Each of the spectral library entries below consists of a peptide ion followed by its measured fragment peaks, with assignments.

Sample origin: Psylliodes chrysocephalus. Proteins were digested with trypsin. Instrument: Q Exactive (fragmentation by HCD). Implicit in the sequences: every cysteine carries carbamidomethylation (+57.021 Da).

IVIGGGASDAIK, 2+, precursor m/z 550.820
86.097	69	immonium L/I
86.152	2	?
86.158	1	?
98.716	1	?
98.723	1	?
102.056	3	?
129.103	4	y1-H2O
136.076	5	?
143.118	2	int(IG-CO)
147.113	5	y1
159.092	5	?
171.113	8	int(IG)
173.055	2	?
175.120	2	?
185.165	100	a2
193.097	1	?
213.087	1	?
213.160	82	b2
228.134	3	int(IGG)
243.108	1	int(GGGA)
260.197	3	y2
274.103	1	int(ASD)
281.223	1	?
302.099	5	?
326.244	3	b3
331.235	5	y3
338.182	7	?
356.192	3	?
383.265	1	b4
402.244	1	?
444.248	3	?
444.743	7	y10^2
446.260	3	y4
498.193	2	?
501.247	2	?
501.761	3	?
502.251	3	?
515.330	1	?
516.207	5	?
524.250	5	?
533.291	4	y5
558.249	1	?
601.289	3	?
604.330	1	y6
611.277	3	?
629.286	6	?
637.326	4	?
644.370	3	?
661.345	3	y7
711.379	3	?
718.374	17	y8
742.371	3	?
757.380	1	y9-H2O
759.393	4	?
775.394	61	y9
775.560	1	?
800.388	3	?
887.487	2	?
888.479	53	y10
987.554	4	y11
Estimated confidence: almost certain

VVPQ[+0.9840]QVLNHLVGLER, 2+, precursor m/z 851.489
120.081	6	?
129.102	6	?
136.076	4	?
147.113	4	?
171.149	9	a2
175.119	7	y1
199.109	4	int(PQ[+0.9840]-CO)
199.144	4	b2
201.087	2	?
204.134	7	?
227.102	5	int(PQ[+0.9840])
242.150	5	?
252.108	3	int(NH)
260.196	3	?
272.123	3	?
319.161	5	?
327.166	3	?
328.165	9	?
346.176	15	?
355.160	11	int(PQ[+0.9840]Q)
365.191	3	int(LNH)
394.212	4	?
407.265	16	?
417.249	9	y3
445.245	22	?
454.230	6	int(VPQ[+0.9840]Q)
474.270	8	y4
506.334	6	?
564.319	9	?
567.312	3	int(PQ[+0.9840]QVL)
573.339	5	y5
574.301	9	?
592.313	31	?
639.368	6	y11^2
653.404	5	?
665.826	2	?
677.407	4	?
686.429	4	y6
687.401	3	?
705.399	13	?
719.340	2	?
734.405	3	?
737.355	2	?
743.411	3	y13-H2O^2
743.905	11	y13-NH3^2
751.925	7	?
752.418	100	y13^2
801.953	4	y14^2
803.384	4	?
807.478	3	?
823.480	6	y7
833.483	3	?
842.498	3	?
842.899	4	?
937.521	11	y8
948.501	2	?
1050.609	10	y9
1149.673	5	y10
1153.541	2	?
1277.736	3	y11
1330.649	4	?
1462.659	2	?
1498.830	2	?
1503.827	9	y13
Estimated confidence: almost certain

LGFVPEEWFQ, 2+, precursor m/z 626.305
101.071	3	immonium Q
104.053	7	?
120.081	100	immonium F
129.102	4	?
130.050	29	y1-NH3
130.065	3	?
147.076	60	y1
147.112	4	?
159.092	10	immonium W
171.113	8	b2
183.149	6	?
189.069	3	?
199.107	5	int(PE-CO)
205.098	4	int(GF)
211.144	9	?
212.104	7	?
213.159	4	?
219.149	12	?
226.119	9	?
227.103	16	int(PE)
246.182	7	?
273.160	11	?
276.134	2	y2-H2O
277.118	5	y2-NH3
294.145	30	y2
304.166	4	int(GFV)
305.122	4	?
306.159	6	int(WF-CO)
310.212	7	?
316.127	4	int(EW)
318.181	63	b3
334.155	7	int(WF)
339.203	4	?
343.143	11	?
350.206	6	?
356.145	43	int(PEE)
379.189	2	?
389.254	19	a4
417.249	5	b4
423.299	3	?
445.178	4	?
454.229	11	?
456.227	6	?
463.198	6	y3-NH3
474.290	4	?
480.225	5	y3
495.293	3	?
513.246	4	?
514.235	11	?
542.225	24	int(PEEW)
553.296	5	?
644.286	13	?
661.298	10	?
666.371	3	?
689.292	14	int(PEEWF)
699.403	37	?
729.389	3	?
757.369	8	?
765.432	2	?
812.491	8	?
835.362	20	y6
911.552	5	?
967.509	5	?
1121.692	8	?
Estimated confidence: almost certain

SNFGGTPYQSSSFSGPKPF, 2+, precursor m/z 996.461
158.734	3	?
202.082	30	b2
216.098	3	int(QS)
226.155	13	int(PK)
233.129	5	int(PY-CO)
261.124	4	int(PY)
262.119	5	int(NF)
263.139	19	y2
283.176	7	int(GPK)
335.171	3	?
345.155	6	?
349.150	9	b3
361.150	3	?
363.166	6	int(FGGT)
370.208	3	int(SGPK)
371.132	3	?
389.139	3	?
389.191	6	?
406.170	4	b4
428.156	5	?
445.179	3	b5-H2O
446.165	4	b5-NH3
456.318	5	?
463.192	4	b5
476.214	3	int(PYQS)
484.181	3	?
488.289	4	y4
501.209	6	?
502.197	4	?
511.193	7	?
518.233	3	?
519.220	6	?
528.218	7	?
529.204	18	?
536.248	4	a6
545.309	8	y5
546.230	12	b6-H2O
547.216	13	b6-NH3
564.241	13	b6
632.342	12	y6
714.843	19	y13^2
765.364	4	y14^2
779.415	6	y7
784.873	3	y15-H2O^2
866.443	6	y8
886.914	5	y17-H2O^2
895.919	3	y17^2
908.439	3	?
953.474	11	y9
987.456	5	precursor-H2O^2
1006.506	6	?
1040.504	24	y10
1119.586	3	?
1151.538	5	y11-NH3
1166.546	6	?
1168.563	14	y11
1216.635	3	?
1331.629	8	y12
1410.678	4	y13-H2O
1411.659	4	y13-NH3
1428.679	100	y13
1529.730	6	y14
1586.750	7	y15
1643.769	12	y16
Estimated confidence: almost certain